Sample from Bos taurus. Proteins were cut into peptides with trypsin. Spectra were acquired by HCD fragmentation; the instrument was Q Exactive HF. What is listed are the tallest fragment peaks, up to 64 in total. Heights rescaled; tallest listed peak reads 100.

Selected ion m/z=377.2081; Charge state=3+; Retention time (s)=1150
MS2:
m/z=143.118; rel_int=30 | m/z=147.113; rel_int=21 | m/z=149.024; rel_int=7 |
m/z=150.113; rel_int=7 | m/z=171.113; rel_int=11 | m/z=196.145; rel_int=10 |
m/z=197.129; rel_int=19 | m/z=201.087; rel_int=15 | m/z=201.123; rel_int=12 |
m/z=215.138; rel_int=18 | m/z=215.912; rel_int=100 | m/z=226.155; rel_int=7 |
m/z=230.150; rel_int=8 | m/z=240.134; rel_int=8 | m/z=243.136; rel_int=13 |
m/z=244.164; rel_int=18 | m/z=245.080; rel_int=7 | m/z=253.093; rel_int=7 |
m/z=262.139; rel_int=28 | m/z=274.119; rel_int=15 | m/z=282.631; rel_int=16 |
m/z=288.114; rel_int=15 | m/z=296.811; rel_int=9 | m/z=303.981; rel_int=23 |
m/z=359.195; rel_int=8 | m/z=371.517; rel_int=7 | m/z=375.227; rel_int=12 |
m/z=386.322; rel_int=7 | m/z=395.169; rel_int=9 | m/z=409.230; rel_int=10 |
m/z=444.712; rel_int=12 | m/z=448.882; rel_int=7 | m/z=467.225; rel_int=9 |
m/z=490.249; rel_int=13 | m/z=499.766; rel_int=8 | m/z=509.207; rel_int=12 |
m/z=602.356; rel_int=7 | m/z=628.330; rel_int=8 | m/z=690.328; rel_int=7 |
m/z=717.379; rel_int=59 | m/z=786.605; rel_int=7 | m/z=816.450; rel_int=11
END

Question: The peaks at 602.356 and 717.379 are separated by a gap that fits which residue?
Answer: With a residue mass of 115.027, aspartate (D) matches the gap of 115.023.

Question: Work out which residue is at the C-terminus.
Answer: It is lysine (K).

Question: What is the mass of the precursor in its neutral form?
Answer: 1128.602 Da, calculated as (m/z − 1.00728) × 3.

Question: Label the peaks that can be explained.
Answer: y6 at 717.379 | y1 at 147.113 | a2 at 215.138 | y2 at 244.164 | b2 at 243.136 | y7 at 816.450 | y6 2+ at 359.195 | y9-H2O 2+ at 499.766 | y5 at 602.356 | y2-H2O at 226.155

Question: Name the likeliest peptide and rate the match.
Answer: IEAVDETKPK (99%)